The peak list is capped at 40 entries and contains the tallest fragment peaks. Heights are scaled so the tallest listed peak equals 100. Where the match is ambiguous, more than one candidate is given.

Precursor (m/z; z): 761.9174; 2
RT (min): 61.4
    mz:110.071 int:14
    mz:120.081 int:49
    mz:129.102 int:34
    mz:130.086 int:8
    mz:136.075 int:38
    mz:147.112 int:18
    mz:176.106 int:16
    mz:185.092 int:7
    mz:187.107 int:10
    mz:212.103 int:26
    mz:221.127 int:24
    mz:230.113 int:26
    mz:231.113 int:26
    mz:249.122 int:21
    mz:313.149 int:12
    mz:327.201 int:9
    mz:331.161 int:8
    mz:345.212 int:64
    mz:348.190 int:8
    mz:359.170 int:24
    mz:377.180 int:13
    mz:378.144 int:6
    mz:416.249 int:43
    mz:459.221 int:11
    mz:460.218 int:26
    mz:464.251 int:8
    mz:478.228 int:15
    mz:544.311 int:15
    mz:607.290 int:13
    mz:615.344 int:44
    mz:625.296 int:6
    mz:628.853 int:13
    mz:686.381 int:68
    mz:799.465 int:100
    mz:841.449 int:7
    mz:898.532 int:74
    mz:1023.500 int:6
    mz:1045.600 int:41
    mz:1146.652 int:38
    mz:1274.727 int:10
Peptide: FTQTFVLAAQAPTK, probability 0.99
Molecular formula: C71H111N17O20; Precursor error: +0.7 ppm; Backbone bonds with an ion: 11 of 13; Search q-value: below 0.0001
Ions assigned:
120.081,imm F
129.102,y1-H2O
130.086,y1-NH3
147.112,y1
212.103,TQ-H2O internal
221.127,a2
230.113,TQ internal
231.113,b2-H2O
249.122,b2
313.149,TQT-H2O internal
327.201,y3-H2O
331.161,TQT internal
345.212,y3
348.190,TFV internal
359.170,b3-H2O
377.180,b3
416.249,y4
460.218,b4-H2O
478.228,b4
544.311,y5
607.290,b5-H2O
615.344,y6
625.296,b5
628.853,y12-H2O(2+)
686.381,y7
799.465,y8
898.532,y9
1045.600,y10
1146.652,y11

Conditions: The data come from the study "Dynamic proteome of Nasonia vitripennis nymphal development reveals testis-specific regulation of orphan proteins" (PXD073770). In terms of species, the sample is from Nasonia vitripennis. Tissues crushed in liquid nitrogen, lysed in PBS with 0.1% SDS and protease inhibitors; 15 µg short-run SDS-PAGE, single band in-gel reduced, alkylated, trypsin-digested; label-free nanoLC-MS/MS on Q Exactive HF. Digest: trypsin. Acquisition instrument: Q Exactive HF.